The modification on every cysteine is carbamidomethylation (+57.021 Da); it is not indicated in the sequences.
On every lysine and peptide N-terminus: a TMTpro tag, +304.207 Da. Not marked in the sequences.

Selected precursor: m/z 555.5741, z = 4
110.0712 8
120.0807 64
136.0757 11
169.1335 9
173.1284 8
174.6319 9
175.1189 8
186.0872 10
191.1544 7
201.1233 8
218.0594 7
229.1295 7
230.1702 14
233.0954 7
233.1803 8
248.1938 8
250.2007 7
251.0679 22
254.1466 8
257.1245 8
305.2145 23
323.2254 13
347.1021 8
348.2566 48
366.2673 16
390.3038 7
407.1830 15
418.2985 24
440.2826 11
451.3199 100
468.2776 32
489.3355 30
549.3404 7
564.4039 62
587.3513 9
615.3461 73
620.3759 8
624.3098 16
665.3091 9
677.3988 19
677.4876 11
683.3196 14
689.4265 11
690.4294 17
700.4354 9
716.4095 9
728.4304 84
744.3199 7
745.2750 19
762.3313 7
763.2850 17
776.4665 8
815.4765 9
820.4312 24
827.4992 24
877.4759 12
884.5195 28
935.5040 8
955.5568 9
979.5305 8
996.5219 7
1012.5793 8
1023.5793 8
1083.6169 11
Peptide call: YFLVGAGAIGCELLK (very strong, 99%)
Modified residues: only the fixed ones | Elemental formula: C91[13C]14H169N19[15N]4O26S | Calculated mass: 2218.2681 Da | Intensity explained: 54% | Bond coverage: 12 of 14 | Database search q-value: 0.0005 | Precursor neutral mass: 2218.267 Da
Labelled peaks: 451.32 [y1+]; 564.40 [y2+]; 677.49 [y3+]; 1023.58 [y6+]; 468.28 [b1+]; 615.35 [b2+]; 728.43 [b3+]; 827.50 [b4+]; 884.52 [b5+]; 955.56 [b6+]; 1012.58 [b7+]; 1083.62 [b8+]; 440.28 [a1+]; 587.35 [a2+]; 700.44 [a3+]; 186.09 [internal-GAG]; 218.06 [internal-GC]; 257.12 [internal-GAGA]; 347.10 [internal-GCE]; 120.08 [immonium F]; 136.08 [immonium Y]; 305.21 [whole tag]

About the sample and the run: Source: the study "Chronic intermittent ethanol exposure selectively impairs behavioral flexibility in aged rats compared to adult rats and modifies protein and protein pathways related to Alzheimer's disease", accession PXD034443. The biological material was derived from Rattus norvegicus. Recorded for this sample: material: hippocampus; time: aged (70 weeks old at start); tmt mix: ethanol gavage and water gavage rats; fraction: 20. Enzymatic digestion was performed using trypsin. The experiment used Q Exactive HF as its mass spectrometer.